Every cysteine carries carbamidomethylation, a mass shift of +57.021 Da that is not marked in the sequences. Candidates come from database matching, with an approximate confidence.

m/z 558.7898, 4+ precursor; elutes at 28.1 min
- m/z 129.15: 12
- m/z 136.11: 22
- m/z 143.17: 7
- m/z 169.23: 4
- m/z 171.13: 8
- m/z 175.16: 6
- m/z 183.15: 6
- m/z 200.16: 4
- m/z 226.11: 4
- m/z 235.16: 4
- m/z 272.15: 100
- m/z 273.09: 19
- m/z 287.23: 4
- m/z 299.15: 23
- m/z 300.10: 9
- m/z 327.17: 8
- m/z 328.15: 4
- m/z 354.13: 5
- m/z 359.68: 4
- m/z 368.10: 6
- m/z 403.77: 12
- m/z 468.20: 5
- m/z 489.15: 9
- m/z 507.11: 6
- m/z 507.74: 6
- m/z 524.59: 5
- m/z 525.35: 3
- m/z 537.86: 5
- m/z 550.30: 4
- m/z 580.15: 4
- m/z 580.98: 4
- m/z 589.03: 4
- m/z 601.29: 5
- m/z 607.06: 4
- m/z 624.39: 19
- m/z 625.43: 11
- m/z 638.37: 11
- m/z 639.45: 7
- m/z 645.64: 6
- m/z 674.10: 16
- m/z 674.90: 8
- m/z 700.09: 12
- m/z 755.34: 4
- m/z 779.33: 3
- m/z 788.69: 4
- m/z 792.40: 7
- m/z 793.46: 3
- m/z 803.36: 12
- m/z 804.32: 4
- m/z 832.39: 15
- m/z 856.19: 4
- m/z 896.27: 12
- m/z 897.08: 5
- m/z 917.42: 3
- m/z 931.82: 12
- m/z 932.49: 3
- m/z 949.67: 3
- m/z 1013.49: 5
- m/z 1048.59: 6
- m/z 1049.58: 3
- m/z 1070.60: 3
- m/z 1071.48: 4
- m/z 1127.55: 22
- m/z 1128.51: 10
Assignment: VAKPQGGPVGGPISDREEADPR 0.90
Elemental formula: C94H154N30O33; Matched intensity: 30%; Cleavages seen: 7 of 21; Order not fixed by the main ion series: V1-A2, P4-G7, P8-V9, G10-I13, S14-D20
Annotated peaks: 272.15 [y2]; 299.15 [b3]; 700.09 [y13++]; 638.37 [b7]; 171.13 [b2]; 143.17 [a2]; 175.16 [y1]; 537.86 [y9++]

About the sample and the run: In terms of species, the sample is from Methylorubrum extorquens PA1. The sample: strain: PA1; material: bacterial cells. The digest was prepared with trypsin. How were the spectra acquired? On Orbitrap Fusion, using HCD. Expect fragment mass errors of up to 0.5 m/z.